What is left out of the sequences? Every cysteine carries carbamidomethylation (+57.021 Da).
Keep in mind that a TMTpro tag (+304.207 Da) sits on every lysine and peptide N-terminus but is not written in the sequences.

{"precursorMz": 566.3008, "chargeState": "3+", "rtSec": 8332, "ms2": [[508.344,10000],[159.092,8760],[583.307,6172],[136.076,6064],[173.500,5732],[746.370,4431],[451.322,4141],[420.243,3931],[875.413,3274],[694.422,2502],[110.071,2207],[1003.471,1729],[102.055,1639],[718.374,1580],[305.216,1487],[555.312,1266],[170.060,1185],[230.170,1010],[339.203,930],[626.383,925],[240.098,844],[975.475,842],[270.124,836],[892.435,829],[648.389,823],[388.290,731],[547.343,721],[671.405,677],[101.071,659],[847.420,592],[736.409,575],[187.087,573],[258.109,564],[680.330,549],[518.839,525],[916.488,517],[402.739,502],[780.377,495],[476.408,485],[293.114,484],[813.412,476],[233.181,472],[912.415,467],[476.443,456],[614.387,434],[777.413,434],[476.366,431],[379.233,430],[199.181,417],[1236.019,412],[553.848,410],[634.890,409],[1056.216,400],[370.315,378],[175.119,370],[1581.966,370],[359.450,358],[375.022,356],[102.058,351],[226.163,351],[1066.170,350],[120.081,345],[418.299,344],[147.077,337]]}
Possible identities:
1. N(deam)YYEQWGK (firm)
Molecular formula: C67[13C]14H115N13[15N]4O22; Error: +3.1 ppm; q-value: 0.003; Protein: Heterogeneous nuclear ribonucleoproteins A2/B1 (Hnrnpa2b1, O88569); Protein's organism: Mus musculus
Annotation: y1 451.322; y1++ 226.163; y2 508.344; y3 694.422; b1 420.243; b2 583.307; b3 746.370; b4 875.413; b5 1003.471; y3-NH3++ 339.203; a2 555.312; a3 718.374; a4 847.420; a5 975.475; EQ-H2O internal 240.098; EQ internal 258.109; YE internal 293.114; imm Q 101.071; imm E 102.055; imm Y 136.076; imm W 159.092; whole tag 305.216

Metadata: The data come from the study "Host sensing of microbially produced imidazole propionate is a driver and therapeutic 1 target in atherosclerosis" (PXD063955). Taxonomy: Mus musculus. Proteolysis: trypsin. Mass spectrometer: Orbitrap Fusion. Fragmentation method: HCD.